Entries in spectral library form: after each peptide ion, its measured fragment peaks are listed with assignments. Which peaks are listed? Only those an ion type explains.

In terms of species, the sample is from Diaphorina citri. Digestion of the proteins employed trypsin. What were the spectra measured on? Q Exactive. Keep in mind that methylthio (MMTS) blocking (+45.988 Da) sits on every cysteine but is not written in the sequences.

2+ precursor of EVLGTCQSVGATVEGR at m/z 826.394
129.1021|28 [internal VG-CO]
157.0973|7 [internal VG]
159.0769|9 [internal GT]
175.1195|8 [y1]
201.1230|61 [a2]
211.1078|16 [b2-H2O]
229.1179|65 [b2]
232.1400|36 [y2]
254.1495|12 [internal LGT-H2O]
272.1611|18 [internal LGT]
278.0625|10 [internal CQ]
324.1920|13 [b3-H2O]
342.1999|8 [b3]
361.1846|25 [y3]
460.2538|13 [y4]
482.2638|17 [b5-H2O]
561.3000|27 [y5]
632.3362|16 [y6]
689.3574|100 [y7]
788.4263|40 [y8]
875.4609|67 [y9]
1003.5156|27 [y10]
1152.5143|47 [y11]
1253.5670|17 [y12]
1292.5664|12 [y13-H2O]
1310.5817|55 [y13]
Reliability: 0.99